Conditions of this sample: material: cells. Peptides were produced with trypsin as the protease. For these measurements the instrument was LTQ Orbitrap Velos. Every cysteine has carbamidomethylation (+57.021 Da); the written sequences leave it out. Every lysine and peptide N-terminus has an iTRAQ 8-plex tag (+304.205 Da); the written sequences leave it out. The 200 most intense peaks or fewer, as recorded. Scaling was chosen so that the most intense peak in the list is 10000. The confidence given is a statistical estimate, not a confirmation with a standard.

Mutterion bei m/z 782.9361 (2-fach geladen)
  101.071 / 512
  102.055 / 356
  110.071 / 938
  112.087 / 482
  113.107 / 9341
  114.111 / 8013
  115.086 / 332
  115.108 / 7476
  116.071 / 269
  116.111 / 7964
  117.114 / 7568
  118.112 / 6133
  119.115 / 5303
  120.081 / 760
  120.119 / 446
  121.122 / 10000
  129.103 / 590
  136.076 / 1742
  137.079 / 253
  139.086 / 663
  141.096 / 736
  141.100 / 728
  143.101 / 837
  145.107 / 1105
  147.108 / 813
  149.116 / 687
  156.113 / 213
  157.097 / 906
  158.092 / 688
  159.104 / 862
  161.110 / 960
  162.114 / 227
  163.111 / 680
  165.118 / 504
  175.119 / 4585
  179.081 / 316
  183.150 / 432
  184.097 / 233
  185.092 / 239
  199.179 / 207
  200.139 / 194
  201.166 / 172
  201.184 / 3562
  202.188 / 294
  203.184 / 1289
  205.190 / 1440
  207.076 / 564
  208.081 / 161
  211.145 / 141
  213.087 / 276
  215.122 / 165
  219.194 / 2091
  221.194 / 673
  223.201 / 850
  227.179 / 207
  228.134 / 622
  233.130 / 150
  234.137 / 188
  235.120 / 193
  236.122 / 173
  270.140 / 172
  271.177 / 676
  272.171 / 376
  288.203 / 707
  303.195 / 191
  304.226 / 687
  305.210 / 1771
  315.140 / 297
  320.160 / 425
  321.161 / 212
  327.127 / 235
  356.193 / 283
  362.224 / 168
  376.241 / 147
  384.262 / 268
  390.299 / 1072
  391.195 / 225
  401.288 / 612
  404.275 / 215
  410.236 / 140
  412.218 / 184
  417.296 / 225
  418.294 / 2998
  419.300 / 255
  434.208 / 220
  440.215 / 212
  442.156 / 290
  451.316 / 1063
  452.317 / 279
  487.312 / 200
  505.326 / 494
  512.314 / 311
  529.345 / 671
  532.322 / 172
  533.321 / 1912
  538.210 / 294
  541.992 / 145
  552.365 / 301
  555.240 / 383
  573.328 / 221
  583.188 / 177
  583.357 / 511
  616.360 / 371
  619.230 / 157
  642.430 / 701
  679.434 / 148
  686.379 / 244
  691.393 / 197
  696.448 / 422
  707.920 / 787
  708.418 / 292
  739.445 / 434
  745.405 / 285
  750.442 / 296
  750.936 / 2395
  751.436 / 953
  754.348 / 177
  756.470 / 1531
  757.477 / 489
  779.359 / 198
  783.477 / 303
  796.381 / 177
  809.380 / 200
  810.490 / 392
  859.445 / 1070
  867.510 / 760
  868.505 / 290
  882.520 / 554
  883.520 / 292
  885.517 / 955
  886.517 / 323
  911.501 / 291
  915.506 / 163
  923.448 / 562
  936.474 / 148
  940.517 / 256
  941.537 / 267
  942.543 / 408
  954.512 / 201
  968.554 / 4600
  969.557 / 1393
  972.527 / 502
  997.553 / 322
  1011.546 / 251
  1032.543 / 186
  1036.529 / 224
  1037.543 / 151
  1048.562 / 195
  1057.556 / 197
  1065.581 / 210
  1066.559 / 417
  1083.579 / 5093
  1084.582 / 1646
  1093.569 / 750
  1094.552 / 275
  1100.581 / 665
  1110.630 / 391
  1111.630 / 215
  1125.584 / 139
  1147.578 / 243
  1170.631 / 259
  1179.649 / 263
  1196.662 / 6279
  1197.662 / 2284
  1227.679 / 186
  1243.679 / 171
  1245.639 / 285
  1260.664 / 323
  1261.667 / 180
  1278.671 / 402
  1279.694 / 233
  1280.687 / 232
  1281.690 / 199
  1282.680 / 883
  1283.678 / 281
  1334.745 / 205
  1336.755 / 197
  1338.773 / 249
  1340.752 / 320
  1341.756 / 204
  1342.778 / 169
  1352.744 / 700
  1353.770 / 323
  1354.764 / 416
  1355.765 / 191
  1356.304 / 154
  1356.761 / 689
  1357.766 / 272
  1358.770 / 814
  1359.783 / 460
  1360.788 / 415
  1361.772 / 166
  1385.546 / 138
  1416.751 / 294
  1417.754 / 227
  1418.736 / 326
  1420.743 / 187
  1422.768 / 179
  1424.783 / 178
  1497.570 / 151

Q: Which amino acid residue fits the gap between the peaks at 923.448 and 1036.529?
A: The observed gap, 113.081, agrees with the residue mass of leucine or isoleucine (L/I), 113.084.

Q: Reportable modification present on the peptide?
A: Yes. To report: oxidation on M3.

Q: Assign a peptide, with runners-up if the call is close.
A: IDM[+15.9949]ENLQILR
Reliability: high
Other possibilities: n/a

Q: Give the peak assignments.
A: 121.122 reporter ion, 113.107 reporter ion, 114.111 reporter ion, 116.111 reporter ion, 117.114 reporter ion, 115.108 reporter ion, 118.112 reporter ion, 119.115 reporter ion, 1083.579 y9-CH4SO, 968.554 y8-CH4SO, 175.119 y1, 418.294 b1, 750.936 parent-CH4SO++, 533.321 b2, 305.210 intact tag, 1084.582 y9-CH4SO iso1, 756.470 y6, 969.557 y8-CH4SO iso1, 390.299 a1, 859.445 b5-CH4SO, 885.517 y7, 751.436 parent-CH4SO++ iso1, 867.510 y7-H2O, 288.203 y2, 642.430 y5, 158.092 y1-NH3, 271.177 y2-NH3, 529.345 y4, 401.288 y3, 923.448 b5, 101.071 Imm-Q, 972.527 b6-CH4SO, 505.326 a2, 757.477 y6 iso1, 112.087 Imm-R-NH3, 120.119 reporter ion, 739.445 y6-NH3, 616.360 b3-CH4SO, 102.055 Imm-E, 886.517 y7 iso1, 512.314 y4-NH3, 745.405 b4-CH4SO, 356.193 NLQ internal, 384.262 y3-NH3, 419.300 b1 iso1, 1147.578 y9, 1036.529 b6, 1032.543 y8

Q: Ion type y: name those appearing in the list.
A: y1, y2, y3, y4, y5, y6, y7, y8 and y9.

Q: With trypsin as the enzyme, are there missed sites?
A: No.

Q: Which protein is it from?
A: Uncharacterized protein (PHATRDRAFT_21420, B7G2T3), residues 118 to 127.

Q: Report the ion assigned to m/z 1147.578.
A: m/z 1147.578 = y9; the last 9 residues (DMENLQILR), charge 1+.